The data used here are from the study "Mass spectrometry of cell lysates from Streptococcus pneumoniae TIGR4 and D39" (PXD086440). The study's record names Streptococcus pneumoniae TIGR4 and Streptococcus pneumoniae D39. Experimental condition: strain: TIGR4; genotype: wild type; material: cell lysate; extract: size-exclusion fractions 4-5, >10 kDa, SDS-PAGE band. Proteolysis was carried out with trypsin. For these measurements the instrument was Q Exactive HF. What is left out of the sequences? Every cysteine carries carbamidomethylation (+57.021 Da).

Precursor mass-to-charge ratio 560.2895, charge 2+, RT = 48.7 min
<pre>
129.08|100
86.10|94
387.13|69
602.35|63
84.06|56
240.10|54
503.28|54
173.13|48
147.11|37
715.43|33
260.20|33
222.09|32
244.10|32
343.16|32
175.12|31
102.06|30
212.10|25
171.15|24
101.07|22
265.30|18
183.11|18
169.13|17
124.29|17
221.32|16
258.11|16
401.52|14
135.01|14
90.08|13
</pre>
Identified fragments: 86.10 [imm L/I] | 101.07 [imm Q] | 102.06 [a1] | 147.11 [y1] | 240.10 [b2-H2O] | 258.11 [b2] | 260.20 [y2] | 343.16 [VDQ internal] | 387.13 [b3-H2O] | 503.28 [y4] | 602.35 [y5] | 715.43 [y6]
Match: EQM[+15.9949]IVDQIK
ID confidence: very high, 99%
Mods: oxidation on M3
Elemental formula: C47H82N12O17S
Mass error: +0.3 ppm
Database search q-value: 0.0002
From protein: Glycine--tRNA ligase beta subunit (glyS, Q04JM8)
Taxon: Streptococcus pneumoniae
Order taken from the database: E1-Q2, D6-Q7